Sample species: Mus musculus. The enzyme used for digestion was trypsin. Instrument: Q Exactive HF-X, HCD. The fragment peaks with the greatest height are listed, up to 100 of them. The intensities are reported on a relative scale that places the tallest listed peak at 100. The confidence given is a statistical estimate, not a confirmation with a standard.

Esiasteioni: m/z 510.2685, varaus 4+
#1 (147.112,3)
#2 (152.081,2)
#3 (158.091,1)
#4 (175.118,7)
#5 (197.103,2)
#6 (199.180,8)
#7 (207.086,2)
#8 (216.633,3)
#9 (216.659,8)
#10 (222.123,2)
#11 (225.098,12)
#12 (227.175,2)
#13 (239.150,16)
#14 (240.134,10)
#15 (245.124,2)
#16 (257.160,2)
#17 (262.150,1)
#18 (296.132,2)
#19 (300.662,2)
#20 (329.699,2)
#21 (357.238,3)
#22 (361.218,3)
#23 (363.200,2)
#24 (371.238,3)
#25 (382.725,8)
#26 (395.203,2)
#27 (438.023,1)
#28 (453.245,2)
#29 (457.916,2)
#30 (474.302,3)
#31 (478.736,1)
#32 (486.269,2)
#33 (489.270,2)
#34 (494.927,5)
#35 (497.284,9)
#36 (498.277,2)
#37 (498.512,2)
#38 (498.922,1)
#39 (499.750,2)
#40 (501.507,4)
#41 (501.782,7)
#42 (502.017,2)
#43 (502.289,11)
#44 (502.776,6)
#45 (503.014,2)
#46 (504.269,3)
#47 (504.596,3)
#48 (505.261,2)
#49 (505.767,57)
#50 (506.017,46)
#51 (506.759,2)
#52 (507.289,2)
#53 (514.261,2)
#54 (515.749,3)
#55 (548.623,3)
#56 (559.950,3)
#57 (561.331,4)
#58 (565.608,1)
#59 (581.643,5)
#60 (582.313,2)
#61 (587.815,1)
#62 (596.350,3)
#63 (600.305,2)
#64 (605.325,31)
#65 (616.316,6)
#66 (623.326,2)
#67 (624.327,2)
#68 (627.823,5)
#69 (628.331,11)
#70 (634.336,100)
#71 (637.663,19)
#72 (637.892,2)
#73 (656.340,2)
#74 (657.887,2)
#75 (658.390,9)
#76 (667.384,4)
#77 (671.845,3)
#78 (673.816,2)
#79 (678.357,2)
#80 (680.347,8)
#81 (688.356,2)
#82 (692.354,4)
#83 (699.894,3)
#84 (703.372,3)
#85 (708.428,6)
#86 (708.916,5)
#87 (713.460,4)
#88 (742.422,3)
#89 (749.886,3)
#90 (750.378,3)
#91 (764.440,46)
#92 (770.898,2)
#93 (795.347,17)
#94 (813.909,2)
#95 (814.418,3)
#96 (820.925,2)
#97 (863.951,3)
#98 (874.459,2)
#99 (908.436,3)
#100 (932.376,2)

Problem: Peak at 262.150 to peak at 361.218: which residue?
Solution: The gap equals 99.068 and corresponds to valine (V), which has a residue mass of 99.068.

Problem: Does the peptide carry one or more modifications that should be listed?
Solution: No reportable modification.

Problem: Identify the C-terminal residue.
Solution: Residue: arginine (R).

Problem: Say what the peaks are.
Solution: 175.118 y1+ +R, 262.150 y2+ +S, 361.218 y3+ +V, 474.302 y4+ +L, 561.331 y5+ +S, 658.390 y6+ +P, 329.699 y6++, 874.459 y8+ +ES, 363.200 y10+++ +GR, 587.815 y11++ +S, 616.316 y12++ +G, 680.347 y13++ +Q, 548.623 y15+++ +QR, 581.643 y16+++ +V, 605.325 y17+++ +A, 634.336 y18+++ +S, 225.098 b2+ +HS, 296.132 b3+ +A, 395.203 b4+ +V, 559.950 b16+++, 158.091 y1-NH3+, 245.124 y2-NH3+, 671.845 y13-NH3++, 749.886 y14-NH3++, 813.909 y15-NH3++, 207.086 b2-H2O+, 197.103 a2+, 505.767 prec-H2O++++, 506.017 prec-NH3++++, 814.418 y15-NH3++ isotope

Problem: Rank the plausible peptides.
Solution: HSAVQRQGSGRESPSLVSR 99%

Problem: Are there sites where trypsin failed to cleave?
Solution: 2; cleavage was missed after R6 and R11.